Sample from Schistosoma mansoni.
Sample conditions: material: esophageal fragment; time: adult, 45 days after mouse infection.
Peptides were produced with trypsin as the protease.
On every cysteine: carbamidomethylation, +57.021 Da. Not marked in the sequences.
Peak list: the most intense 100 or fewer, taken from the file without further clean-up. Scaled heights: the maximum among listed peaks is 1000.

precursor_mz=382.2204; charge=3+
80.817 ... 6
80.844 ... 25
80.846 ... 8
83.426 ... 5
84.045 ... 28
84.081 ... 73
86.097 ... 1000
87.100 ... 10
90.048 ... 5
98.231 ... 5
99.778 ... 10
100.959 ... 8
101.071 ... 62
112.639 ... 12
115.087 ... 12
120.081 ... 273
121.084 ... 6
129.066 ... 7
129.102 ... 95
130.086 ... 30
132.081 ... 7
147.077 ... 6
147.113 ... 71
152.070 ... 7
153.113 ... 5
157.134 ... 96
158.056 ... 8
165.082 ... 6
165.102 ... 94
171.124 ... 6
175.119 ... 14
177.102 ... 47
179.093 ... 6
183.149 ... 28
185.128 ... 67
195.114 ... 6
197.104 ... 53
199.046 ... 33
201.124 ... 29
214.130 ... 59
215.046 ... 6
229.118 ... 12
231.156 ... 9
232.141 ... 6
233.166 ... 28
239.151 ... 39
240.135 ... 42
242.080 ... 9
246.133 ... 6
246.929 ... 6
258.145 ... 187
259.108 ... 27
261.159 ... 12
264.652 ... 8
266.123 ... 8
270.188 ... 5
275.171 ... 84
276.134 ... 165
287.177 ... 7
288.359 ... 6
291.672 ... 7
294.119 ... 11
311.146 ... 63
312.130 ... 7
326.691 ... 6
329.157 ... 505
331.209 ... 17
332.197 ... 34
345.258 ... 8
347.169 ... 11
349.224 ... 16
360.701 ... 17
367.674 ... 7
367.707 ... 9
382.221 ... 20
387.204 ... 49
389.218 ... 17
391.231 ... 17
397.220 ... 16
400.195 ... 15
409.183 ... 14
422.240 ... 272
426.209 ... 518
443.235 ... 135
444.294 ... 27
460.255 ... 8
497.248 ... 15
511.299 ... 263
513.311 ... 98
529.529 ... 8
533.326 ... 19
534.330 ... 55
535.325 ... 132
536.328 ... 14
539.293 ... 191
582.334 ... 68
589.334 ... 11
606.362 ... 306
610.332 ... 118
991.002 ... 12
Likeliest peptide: GRDPIALFQK, probability 99%
Modified residues: none; Precursor mass error: -0.6 ppm; Share of listed intensity explained: 81%; Cleavages seen: 8 of 9; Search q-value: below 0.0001; Neutral mass: 1143.639 Da
Annotated peaks:
84.045 imm(Q-NH3)
84.081 imm(K-NH3)
86.097 imm(L/I)
87.100 imm(L/I) iso1
101.071 imm(Q)
120.081 imm(F)
121.084 imm(F) iso1
129.102 y1-H2O
130.086 y1-NH3
147.113 y1
157.134 int. IA-CO
165.082 b3²⁺
185.128 int. IA
197.104 b2-NH3
214.130 b2
233.166 int. LF-CO
258.145 y2-NH3
261.159 int. LF
275.171 y2
276.134 int. FQ
311.146 b3-H2O
312.130 b3-NH3
329.157 b3
332.197 int. ALF
382.221 p³⁺
389.218 int. LFQ
409.183 b4-NH3
422.240 y3
426.209 b4
460.255 int. ALFQ
511.299 a5
535.325 y4
536.328 y4 iso1
539.293 b5
582.334 a6
589.334 y5-NH3
606.362 y5
610.332 b6